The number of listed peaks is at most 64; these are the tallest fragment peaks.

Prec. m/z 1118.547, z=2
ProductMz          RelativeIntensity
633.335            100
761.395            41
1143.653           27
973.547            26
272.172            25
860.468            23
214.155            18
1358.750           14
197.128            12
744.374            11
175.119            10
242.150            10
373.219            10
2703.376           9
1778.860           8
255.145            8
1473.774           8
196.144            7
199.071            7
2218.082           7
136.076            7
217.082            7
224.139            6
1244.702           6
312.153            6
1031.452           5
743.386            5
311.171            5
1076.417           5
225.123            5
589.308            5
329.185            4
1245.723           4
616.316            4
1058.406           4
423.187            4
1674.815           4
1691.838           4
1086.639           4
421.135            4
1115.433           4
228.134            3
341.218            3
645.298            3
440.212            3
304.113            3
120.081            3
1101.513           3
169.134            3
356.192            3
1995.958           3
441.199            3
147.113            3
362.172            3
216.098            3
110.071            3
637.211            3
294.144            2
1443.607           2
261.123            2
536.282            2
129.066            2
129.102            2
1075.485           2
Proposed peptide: QLSESW[Dioxidation]DNTGLLVQPYTPR
Confidence: 0.90
Molecular formula: C98H150N26O34 | From protein: NIF3-like protein 1 (LOC118266746, A0A9R0E5K9) | Taxon: Spodoptera frugiperda | Observed mass: 2235.079 Da
Fragment ions: y(5) 633.335; y(6) 761.395; y(10) 1143.653; y(8) 973.547; y(2) 272.172; y(7) 860.468; a(2) 214.155; y(12) 1358.750; y(6)-NH3 744.374; y(1) 175.119; b(2) 242.150; y(3) 373.219; y(15) 1778.860; y(2)-NH3 255.145; y(13) 1473.774; int. SE-H2O 199.071; imm Y 136.076; int. SE 217.082; b(2)-H2O 224.139; y(11) 1244.702; b(3)-NH3 312.153; y(6)-H2O 743.386; b(3)-H2O 311.171; b(9)-NH3 1076.417; b(2)-NH3 225.123; b(3) 329.185; y(5)-NH3 616.316; y(14)-NH3 1674.815; y(14) 1691.838; y(9) 1086.639; int. SW[Dioxidation]D 421.135; int. VQ 228.134; int. LVQ 341.218; b(4)-H2O 440.212; int. SES 304.113; y(3)-NH3 356.192; b(4)-NH3 441.199; int. PYT 362.172; int. NT 216.098; int. PY 261.123; y(4) 536.282

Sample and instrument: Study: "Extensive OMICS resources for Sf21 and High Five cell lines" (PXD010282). Organisms in this study: Spodoptera frugiperda and Trichoplusia ni. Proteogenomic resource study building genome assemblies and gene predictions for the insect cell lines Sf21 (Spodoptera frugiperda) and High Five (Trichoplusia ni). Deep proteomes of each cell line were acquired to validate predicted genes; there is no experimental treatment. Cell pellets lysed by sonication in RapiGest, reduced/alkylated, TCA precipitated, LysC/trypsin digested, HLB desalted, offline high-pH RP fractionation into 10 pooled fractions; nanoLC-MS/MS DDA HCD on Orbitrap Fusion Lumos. Recorded for this sample: strain: Sf21; material: cells; extract: tryptic peptides, high pH reversed-phase prefractionated; method: MaxQuant Andromeda peak list, HCD FTMS. The enzyme used for digestion was trypsin. Charge deconvolution was applied to those fragments whose charge was readable.